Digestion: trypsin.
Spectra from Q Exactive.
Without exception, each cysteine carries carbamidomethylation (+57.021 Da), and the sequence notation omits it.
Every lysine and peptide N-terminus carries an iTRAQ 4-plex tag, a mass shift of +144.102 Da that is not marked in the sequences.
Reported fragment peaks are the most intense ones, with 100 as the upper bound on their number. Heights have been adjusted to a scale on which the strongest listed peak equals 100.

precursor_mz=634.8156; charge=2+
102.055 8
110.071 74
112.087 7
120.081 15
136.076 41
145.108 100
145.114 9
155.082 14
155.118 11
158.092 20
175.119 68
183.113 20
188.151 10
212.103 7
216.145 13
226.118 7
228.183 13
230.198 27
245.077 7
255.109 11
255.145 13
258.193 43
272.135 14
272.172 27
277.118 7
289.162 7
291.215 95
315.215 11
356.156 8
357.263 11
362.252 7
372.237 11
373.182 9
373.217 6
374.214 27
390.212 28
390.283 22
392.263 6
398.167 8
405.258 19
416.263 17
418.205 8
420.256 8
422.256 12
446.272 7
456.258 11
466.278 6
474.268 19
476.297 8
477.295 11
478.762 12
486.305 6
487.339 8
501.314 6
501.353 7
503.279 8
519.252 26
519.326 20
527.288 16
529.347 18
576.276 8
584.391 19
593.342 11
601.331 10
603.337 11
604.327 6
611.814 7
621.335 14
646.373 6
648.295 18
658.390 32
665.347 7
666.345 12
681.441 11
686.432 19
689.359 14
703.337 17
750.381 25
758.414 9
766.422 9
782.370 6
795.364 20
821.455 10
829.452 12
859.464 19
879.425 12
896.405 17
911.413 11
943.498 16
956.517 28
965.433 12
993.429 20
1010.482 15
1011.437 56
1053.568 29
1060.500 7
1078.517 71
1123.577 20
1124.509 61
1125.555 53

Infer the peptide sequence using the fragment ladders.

A neutral mass of 1267.617 Da follows from the precursor at m/z 634.8156 with charge 2+.

y series read C-terminus first; origin at water plus a proton (19.018):
y1 175.119: +156.101 = R
y2 289.162: +114.043 = N
y3 390.212: +101.050 = T
y4 519.252: +129.040 = E
y5 648.295: +129.043 = E
y6 795.364: +147.069 = F
y7 896.405: +101.041 = T
y8 1011.437: +115.032 = tentatively D
Last y ion to MH+: 257.19 = L/I with the terminal +144.10

Series: b; read from: N-terminus; start: a proton (1.007):
b1 258.193: +257.186 = L/I with the terminal +144.10
b2 373.217: +115.024 = tentatively D
b3 474.268: +101.051 = T
b4 621.335: +147.067 = F
b5 750.381: +129.046 = E
b6 879.425: +129.044 = E
Mass difference, last b ion to MH+ minus H2O: 371.19 = a stretch of undetermined residues

The steps fix L<115.024>TFEETNR, where a mass stands for residues that they leave open. L is written for L/I.

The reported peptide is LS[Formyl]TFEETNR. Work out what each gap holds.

115.024: S[Formyl], 115.027 by calculation
Peptide mass: 1267.617 Da (calculated).

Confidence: 0.90
Assignments: 102.06 -> immonium E | 112.09 -> immonium R-NH3 | 120.08 -> immonium F | 145.11 -> cleaved tag | 158.09 -> y1-NH3 | 175.12 -> y1 | 230.20 -> a1 | 258.19 -> b1 | 272.14 -> y2-NH3 | 289.16 -> y2 | 373.18 -> y3-NH3 | 373.22 -> b2 | 390.21 -> y3 | 446.27 -> a3 | 456.26 -> b3-H2O | 474.27 -> b3 | 519.25 -> y4 | 593.34 -> a4 | 621.34 -> b4 | 648.30 -> y5 | 750.38 -> b5 | 795.36 -> y6 | 879.43 -> b6 | 896.41 -> y7 | 993.43 -> y8-H2O | 1011.44 -> y8